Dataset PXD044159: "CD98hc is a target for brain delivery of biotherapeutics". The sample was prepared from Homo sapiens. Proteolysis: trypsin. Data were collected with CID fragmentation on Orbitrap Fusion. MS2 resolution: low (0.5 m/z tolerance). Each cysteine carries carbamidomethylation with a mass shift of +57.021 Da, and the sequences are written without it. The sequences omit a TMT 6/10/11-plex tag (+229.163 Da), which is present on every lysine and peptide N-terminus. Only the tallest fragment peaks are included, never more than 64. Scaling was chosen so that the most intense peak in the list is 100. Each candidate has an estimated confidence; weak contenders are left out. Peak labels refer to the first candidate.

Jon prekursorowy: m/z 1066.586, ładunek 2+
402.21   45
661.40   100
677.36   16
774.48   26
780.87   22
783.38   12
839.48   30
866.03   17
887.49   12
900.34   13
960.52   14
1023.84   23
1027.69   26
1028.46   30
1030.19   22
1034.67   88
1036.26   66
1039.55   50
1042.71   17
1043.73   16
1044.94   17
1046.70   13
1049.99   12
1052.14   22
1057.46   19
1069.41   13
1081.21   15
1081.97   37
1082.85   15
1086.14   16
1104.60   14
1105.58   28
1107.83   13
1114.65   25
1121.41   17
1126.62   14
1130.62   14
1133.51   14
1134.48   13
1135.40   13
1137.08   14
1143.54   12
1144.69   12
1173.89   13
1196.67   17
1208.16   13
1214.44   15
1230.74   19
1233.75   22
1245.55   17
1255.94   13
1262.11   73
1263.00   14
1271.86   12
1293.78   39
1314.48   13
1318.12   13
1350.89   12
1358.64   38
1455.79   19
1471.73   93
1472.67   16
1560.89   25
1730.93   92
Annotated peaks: 661.40: y4 | 1471.73: b13 | 1730.93: y15 | 402.21: b2 | 1293.78: y10 | 1358.64: b12 | 839.48: b7 | 774.48: y5 | 1560.89: y13 | 780.87: y13++ | 1057.46: parent-H2O++ | 1245.55: b11 | 866.03: y15++ | 1196.67: y9 | 1472.67: b13 13C | 1350.89: y11 | 887.49: y6
Best hit: GDP[+15.9949]GPP[+15.9949]GPPP[+15.9949]VILPGMK (0.15) or GDP[+15.9949]GPP[+15.9949]GPP[+15.9949]PVILPGMK (0.15)
These differ only in where the modification sits.